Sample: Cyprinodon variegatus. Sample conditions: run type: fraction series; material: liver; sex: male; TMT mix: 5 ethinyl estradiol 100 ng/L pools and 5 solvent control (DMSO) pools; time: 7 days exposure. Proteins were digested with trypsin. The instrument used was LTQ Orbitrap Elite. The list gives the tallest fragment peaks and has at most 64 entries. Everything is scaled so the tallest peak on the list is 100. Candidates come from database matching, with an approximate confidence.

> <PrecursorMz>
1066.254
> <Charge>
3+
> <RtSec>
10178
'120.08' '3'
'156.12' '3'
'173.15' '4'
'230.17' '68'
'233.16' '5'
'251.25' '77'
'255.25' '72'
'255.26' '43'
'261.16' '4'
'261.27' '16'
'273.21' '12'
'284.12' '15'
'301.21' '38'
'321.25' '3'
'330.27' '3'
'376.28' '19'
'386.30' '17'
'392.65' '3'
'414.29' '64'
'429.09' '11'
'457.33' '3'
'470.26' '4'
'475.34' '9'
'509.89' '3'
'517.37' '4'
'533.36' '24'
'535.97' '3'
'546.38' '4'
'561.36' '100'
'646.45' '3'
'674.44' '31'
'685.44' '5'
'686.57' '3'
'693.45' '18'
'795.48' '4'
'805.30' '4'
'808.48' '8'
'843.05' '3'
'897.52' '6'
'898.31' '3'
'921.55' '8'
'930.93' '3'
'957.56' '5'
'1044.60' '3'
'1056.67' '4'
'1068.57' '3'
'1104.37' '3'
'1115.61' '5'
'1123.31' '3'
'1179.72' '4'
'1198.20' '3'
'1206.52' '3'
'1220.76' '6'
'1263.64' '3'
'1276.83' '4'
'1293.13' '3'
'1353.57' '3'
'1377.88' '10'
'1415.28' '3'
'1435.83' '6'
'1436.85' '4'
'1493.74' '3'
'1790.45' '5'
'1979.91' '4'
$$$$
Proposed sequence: [TMT6plex]-ALFIPADMSSESEPDK[TMT6plex]VIDFAVK[TMT6plex] (high)
Modified residues: a TMT 6/10/11-plex tag on the N-terminus, a TMT 6/10/11-plex tag on K16 and a TMT 6/10/11-plex tag on K23
Elemental formula: C137[13C]12H237N28[15N]3O43S
Calculated mass: 3195.7346 Da
Cleavages seen: 13 of 22
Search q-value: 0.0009
From protein: Hydroxysteroid (11-beta) dehydrogenase 1-like a (A0A3Q2EB19)
Residues whose order the peaks leave open: P5-D7, M8-E13, P14-D15, K16-V17
Assignments: 376.28: y1, 475.34: y2, 546.38: y3, 693.45: y4, 808.48: y5, 921.55: y6, 1377.88: y8, 795.48: y10^2+, 301.21: b1, 414.29: b2, 561.36: b3, 674.44: b4, 957.56: b7, 457.33: y2-H2O, 273.21: a1, 386.30: a2, 533.36: a3, 646.45: a4, 233.16: internal-LF-CO, 261.16: internal-LF, 284.12: internal-PAD, 685.44: internal-DK[TMT6plex]VI, 897.52: internal-PDK[TMT6plex]VID, 120.08: imm F, 230.17: cleaved tag